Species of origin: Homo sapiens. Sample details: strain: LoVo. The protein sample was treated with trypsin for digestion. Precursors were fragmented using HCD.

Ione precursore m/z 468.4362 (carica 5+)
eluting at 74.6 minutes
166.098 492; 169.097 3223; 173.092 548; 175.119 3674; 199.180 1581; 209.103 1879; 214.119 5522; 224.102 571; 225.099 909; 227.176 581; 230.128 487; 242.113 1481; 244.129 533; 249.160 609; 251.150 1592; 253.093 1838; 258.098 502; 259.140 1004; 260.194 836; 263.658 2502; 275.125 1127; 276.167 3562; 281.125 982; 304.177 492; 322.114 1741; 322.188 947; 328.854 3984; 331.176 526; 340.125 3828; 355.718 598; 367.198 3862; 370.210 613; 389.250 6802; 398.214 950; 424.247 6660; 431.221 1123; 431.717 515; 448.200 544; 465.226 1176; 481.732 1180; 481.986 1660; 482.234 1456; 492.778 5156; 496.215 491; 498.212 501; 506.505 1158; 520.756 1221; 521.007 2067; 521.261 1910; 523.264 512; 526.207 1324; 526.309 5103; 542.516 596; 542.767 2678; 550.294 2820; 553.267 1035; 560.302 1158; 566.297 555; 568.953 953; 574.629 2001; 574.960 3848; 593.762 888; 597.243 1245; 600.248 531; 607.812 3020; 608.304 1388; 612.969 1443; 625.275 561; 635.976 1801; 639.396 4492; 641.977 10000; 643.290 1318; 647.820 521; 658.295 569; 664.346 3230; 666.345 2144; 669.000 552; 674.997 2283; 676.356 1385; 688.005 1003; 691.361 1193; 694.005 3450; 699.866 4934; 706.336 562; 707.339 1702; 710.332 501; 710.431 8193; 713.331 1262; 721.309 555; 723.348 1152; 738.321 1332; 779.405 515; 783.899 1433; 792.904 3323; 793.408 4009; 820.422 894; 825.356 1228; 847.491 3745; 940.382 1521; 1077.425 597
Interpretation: (+43.01)-KSGVSDHWALDDHHALHLTR
Probability: 99%
PTMs: carbamylation on the N-terminus
Theoretical neutral mass: 2337.1363 Da
Intensity explained: 65%
From protein: Methylcrotonoyl-CoA carboxylase beta chain, mitochondrial (MCCC2, Q9HCC0)
Position in protein: 269-288
Taxon: Homo sapiens
Neutral mass: 2337.145 Da
Stretches of unproven order: K1-S2
Peak assignments: y1 = 175.119, int HA = 209.103, int DH-CO = 225.099, b2-NH3 = 242.113, int SGV = 244.129, int LH = 251.150, int DH = 253.093, b2 = 259.140, y4^2 = 263.658, int HH = 275.125, y2 = 276.167, int SDH-H2O = 322.114, int HAL = 322.188, y8^3 = 328.854, int SDH = 340.125, y6^2 = 355.718, y9^3 = 367.198, y3 = 389.250, y7^2 = 424.247, y8^2 = 492.778, int SDHW = 526.207, y4 = 526.309, y9^2 = 550.294, y14^3 = 574.629, y14^3+i = 574.960, y10^2 = 607.812, y15^3 = 612.969, y5 = 639.396, y16^3 = 641.977, y11^2 = 664.346, y17^3 = 674.997, y12-NH3^2 = 691.361, y18^3 = 694.005, y12^2 = 699.866, y6 = 710.431, y13-H2O^2 = 783.899, y13^2 = 792.904, y13^2+i = 793.408, y7 = 847.491